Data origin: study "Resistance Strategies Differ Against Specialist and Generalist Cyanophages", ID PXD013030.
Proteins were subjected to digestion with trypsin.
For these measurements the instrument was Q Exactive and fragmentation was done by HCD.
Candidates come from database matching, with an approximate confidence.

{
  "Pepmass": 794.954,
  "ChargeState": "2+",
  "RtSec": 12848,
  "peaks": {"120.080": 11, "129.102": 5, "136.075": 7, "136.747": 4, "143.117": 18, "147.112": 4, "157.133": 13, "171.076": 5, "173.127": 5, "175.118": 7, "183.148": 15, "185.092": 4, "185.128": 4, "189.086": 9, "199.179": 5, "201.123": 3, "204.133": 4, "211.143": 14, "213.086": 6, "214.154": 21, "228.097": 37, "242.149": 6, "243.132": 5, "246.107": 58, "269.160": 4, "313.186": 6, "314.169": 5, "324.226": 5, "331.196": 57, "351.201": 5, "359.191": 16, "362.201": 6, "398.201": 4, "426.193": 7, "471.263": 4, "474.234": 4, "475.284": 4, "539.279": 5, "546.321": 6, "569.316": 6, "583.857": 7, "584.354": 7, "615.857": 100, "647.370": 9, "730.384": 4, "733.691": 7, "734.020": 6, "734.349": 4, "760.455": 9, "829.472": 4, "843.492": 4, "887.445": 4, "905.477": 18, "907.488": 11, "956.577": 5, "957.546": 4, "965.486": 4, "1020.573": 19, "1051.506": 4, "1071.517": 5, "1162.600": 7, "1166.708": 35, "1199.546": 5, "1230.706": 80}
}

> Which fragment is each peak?
129.10  y1-H2O
147.11  y1
157.13  AL-CO internal
171.08  b2-H2O
183.15  IP-CO internal
185.13  AL internal
189.09  b2
211.14  IP internal
228.10  b3-H2O
242.15  ALG internal
246.11  b3
324.23  IPI internal
331.20  a4
359.19  b4
362.20  y4
471.26  PILM[+15.9949] internal
475.28  y5
546.32  y6
583.86  y12-CH4SO++
584.35  y12-CH4SO++ M+1
615.86  y12++
647.37  y7
760.46  y8
843.49  y9-CH4SO
907.49  y9
956.58  y10-CH4SO
1020.57  y10
1166.71  y12-CH4SO
1230.71  y12

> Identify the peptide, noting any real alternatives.
TSGIPILM[+15.9949]LTALGGTK
Posterior probability: 99%

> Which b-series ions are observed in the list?
b2, b3 and b4.

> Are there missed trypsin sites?
No.

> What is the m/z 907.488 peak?
m/z 907.488 is assigned as y9, that is, the last 9 residues (MLTALGGTK), charge 1+.

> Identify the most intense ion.
The identity of the m/z 615.857 peak is y12++: the last 12 residues (PILMLTALGGTK), charge 2+.